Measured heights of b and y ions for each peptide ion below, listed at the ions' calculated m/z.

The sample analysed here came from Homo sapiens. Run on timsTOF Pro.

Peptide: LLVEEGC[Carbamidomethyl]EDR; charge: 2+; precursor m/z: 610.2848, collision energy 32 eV
(227.175, 16) [b(2)+]|(290.146, 21) [y(2)+]
(419.188, 23) [y(3)+]|(579.219, 10) [y(4)+]
(584.329, 16) [b(5)+]|(636.241, 63) [y(5)+]
(765.283, 25) [y(6)+]|(894.326, 100) [y(7)+]
(993.394, 52) [y(8)+]|(1106.478, 17) [y(9)+]

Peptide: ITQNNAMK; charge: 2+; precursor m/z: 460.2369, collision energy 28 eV
(278.153, 66) [y(2)+]|(463.233, 100) [y(4)+]
(577.276, 86) [y(5)+]|(705.335, 19) [y(6)+]
(806.383, 55) [y(7)+]

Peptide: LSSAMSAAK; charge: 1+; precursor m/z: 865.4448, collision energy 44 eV
(218.150, 88) [y(2)+]|(376.219, 50) [y(4)+]
(490.233, 59) [b(5)+]|(507.260, 73) [y(5)+]
(577.265, 58) [b(6)+]|(578.297, 64) [y(6)+]
(665.329, 44) [y(7)+]|(719.339, 100) [b(8)+]
(752.361, 29) [y(8)+]

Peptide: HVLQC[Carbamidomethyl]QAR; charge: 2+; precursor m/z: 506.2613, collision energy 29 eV
(237.135, 43) [b(2)+]|(350.219, 4) [b(3)+]
(534.245, 61) [y(4)+]|(662.304, 45) [y(5)+]
(766.366, 36) [b(6)+]|(775.388, 100) [y(6)+]
(874.456, 20) [y(7)+]

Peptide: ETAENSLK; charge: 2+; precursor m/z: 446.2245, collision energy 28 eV
(347.229, 46) [y(3)+]|(461.272, 35) [y(4)+]
(590.314, 46) [y(5)+]|(632.252, 30) [b(6)+]
(661.352, 100) [y(6)+]|(762.399, 37) [y(7)+]